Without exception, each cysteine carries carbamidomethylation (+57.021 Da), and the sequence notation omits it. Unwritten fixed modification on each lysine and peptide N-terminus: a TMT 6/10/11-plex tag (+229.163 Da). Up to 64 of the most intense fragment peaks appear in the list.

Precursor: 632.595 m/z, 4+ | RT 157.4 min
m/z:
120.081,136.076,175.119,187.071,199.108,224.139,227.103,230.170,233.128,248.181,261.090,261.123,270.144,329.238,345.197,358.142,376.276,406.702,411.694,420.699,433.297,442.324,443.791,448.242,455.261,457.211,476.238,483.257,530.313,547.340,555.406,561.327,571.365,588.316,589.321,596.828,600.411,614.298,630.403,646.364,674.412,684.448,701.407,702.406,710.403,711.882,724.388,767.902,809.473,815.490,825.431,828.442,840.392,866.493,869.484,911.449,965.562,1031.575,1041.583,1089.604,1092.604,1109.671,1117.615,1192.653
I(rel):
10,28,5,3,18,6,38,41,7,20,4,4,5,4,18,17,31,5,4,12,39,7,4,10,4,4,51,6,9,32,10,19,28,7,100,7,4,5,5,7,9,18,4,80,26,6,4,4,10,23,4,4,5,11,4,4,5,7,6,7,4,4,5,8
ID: DMIILPEM(ox)VGSMVGVYNGK
Match confidence: 45%
Runners-up: DMIILPEMVGSM(ox)VGVYNGK, 45%
Positional isomers that this scan does not fully resolve.
Observed mass: 2526.351 Da
Interpreted peaks under the best match:
mz,ion
376.28,y1
433.30,y2
547.34,y3
710.40,y4
809.47,y5
866.49,y6
965.56,y7
345.20,b1
476.24,b2
589.32,b3
702.41,b4
815.49,b5
1041.58,b7
530.31,y3-17
448.24,a2
561.33,a3
674.41,a4
199.11,PE-28 internal
227.10,PE internal
136.08,imm. Y
230.17,tag ion

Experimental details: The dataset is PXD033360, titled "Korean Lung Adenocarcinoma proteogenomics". Species: Homo sapiens. Recorded for this sample: material: lung tissue; clinical group: never-smoker lung adenocarcinoma without EGFR or ALK alteration; extract: tryptic peptides, high-pH reversed-phase fraction, global proteome; fraction: 10. Cleaved with trypsin. Acquisition: HCD on Q Exactive.